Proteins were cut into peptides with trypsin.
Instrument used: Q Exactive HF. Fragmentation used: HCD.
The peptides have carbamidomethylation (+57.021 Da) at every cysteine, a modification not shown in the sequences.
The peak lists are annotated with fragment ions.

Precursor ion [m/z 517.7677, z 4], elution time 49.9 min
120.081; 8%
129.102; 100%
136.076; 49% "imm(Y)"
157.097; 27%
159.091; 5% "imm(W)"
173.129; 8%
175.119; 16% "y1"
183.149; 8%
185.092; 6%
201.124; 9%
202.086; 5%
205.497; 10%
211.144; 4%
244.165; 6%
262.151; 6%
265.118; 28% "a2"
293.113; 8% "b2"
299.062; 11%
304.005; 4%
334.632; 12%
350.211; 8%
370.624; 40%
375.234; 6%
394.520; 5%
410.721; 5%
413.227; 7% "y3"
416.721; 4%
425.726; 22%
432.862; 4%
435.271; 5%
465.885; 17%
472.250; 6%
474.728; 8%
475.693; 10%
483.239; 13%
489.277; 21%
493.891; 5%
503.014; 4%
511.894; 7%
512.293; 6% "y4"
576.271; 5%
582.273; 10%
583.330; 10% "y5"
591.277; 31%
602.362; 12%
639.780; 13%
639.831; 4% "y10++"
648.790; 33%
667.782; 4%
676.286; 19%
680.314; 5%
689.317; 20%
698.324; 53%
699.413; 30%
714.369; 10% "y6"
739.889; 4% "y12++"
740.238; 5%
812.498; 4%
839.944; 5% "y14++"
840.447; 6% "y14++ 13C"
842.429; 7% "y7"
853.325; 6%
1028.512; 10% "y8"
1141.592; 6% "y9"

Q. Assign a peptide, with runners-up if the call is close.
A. YEPSITVHLWQMAVHTR [very strong]

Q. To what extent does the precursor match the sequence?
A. Theoretical m/z 517.7663; mass error +2.7 ppm.

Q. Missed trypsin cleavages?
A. Missed cleavages: none.

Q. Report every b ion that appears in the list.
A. b2.

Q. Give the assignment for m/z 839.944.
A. The peak at m/z 839.944 is assigned to y14++, which represents the last 14 residues (SITVHLWQMAVHTR), charge 2+.